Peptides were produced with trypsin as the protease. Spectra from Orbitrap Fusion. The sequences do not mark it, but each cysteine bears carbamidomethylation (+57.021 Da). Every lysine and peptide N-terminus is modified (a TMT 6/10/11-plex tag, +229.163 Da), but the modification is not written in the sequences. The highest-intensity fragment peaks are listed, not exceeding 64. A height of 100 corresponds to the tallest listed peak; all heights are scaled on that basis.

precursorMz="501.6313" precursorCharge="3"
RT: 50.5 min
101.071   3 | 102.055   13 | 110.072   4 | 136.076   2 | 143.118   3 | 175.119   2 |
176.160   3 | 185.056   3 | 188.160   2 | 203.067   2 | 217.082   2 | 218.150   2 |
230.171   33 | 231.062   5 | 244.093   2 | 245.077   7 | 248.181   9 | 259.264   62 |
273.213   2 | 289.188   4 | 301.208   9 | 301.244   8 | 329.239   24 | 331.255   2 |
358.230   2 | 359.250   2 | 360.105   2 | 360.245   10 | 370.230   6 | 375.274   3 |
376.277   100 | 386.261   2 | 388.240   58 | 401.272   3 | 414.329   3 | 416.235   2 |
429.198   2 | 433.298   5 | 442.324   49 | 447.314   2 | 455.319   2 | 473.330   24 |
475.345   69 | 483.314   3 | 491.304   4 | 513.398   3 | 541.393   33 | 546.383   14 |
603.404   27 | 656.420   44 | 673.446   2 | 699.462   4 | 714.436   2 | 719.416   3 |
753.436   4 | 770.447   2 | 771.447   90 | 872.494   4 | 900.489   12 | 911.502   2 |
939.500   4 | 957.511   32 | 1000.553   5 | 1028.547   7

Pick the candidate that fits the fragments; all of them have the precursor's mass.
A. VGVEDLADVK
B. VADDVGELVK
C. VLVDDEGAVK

Option C: VLVDDEGAVK. b and y ions matched in the spectrum: 5 for A, 4 for B and 12 for C.

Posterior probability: 99%
Peak labels: 102.06 [E immonium], 203.07 [int. DD-28], 217.08 [int. DE-28], 230.17 [whole tag], 231.06 [int. DD], 245.08 [int. DE], 301.24 [a1], 329.24 [b1], 359.25 [y1-17], 360.11 [int. DDE], 376.28 [y1], 414.33 [a2], 442.32 [b2], 475.35 [y2], 513.40 [a3], 541.39 [b3], 546.38 [y3], 603.40 [y4], 656.42 [b4], 714.44 [y5-18], 753.44 [b5-18], 771.45 [b5], 872.49 [a6], 900.49 [b6], 939.50 [b7-18], 957.51 [b7], 1000.55 [a8], 1028.55 [b8]